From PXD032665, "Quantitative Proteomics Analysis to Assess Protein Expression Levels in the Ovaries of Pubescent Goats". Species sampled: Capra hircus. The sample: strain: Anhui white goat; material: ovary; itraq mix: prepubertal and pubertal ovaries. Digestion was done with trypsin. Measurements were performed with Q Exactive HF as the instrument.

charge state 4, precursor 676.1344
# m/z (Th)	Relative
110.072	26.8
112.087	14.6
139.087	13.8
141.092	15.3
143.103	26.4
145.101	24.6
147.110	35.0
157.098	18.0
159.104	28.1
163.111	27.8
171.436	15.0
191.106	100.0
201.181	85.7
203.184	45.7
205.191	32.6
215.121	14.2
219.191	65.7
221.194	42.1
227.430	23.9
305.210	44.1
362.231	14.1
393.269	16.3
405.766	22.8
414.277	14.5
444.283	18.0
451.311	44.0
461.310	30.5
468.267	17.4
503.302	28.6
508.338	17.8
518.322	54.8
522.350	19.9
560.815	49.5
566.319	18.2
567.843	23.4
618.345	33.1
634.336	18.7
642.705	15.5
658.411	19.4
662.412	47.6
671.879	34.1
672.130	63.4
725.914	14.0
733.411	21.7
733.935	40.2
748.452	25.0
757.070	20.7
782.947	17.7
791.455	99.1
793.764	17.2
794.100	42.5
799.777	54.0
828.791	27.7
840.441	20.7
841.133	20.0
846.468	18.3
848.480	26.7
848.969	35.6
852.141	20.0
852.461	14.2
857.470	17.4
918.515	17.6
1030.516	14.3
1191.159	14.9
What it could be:
#1 (itraq8)-RPLRPQVVTDDN(deam)RTPEAK(itraq8) - 98%
Precursor mass error: -1.8 ppm
Matched intensity: 38%
Bond coverage: 9 of 17
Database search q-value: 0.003
Assigned peaks: imm(R-NH3) = 112.087; intact tag = 305.210; b4-NH3²⁺ = 405.766; b4²⁺ = 414.277; y1 = 451.311; b1 = 461.310; y6²⁺ = 503.302; b6-NH3²⁺ = 518.322; y2 = 522.350; y7²⁺ = 560.815; b12³⁺ = 566.319; b13³⁺ = 618.345; prec-NH3⁴⁺ = 671.879; prec-NH3⁴⁺ isotope = 672.130; b10²⁺ = 733.935; y4 = 748.452; b11-NH3²⁺ = 782.947; b11²⁺ = 791.455; b12-NH3²⁺ = 840.441; b12²⁺ = 848.969; b13-NH3²⁺ = 918.515